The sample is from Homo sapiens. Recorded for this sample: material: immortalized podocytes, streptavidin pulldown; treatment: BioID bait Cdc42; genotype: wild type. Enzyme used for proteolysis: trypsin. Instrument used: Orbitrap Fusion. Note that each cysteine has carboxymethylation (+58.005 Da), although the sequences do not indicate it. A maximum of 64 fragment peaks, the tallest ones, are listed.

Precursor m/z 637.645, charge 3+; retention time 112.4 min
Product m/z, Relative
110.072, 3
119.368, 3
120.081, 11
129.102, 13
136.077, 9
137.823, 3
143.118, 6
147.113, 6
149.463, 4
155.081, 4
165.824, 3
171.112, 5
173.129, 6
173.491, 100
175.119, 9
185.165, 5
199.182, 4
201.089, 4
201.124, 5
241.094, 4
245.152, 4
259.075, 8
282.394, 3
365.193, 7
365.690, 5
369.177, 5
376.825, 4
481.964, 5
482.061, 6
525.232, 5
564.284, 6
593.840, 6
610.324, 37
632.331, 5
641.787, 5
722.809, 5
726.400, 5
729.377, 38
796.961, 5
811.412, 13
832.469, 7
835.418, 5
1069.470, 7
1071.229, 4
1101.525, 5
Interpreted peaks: imm F at 120.081 | imm Y at 136.077 | y1 at 175.119 | y5(2+) at 365.193 | b6 at 610.324 | y4 at 632.331 | y5 at 729.377 | b8 at 811.412 | b10 at 1069.470
Candidates:
1) ERPGLGSNPCIPFFYR: highly likely, 90%
Mods: only the fixed ones
Calculated mass: 1909.9145 Da
Share of listed intensity explained: 33%
Backbone bonds with an ion: 6 of 15
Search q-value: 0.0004
Precursor neutral mass: 1909.913 Da
Order taken from the database: E1-G6, S7-N8, P9-C10, F13-Y15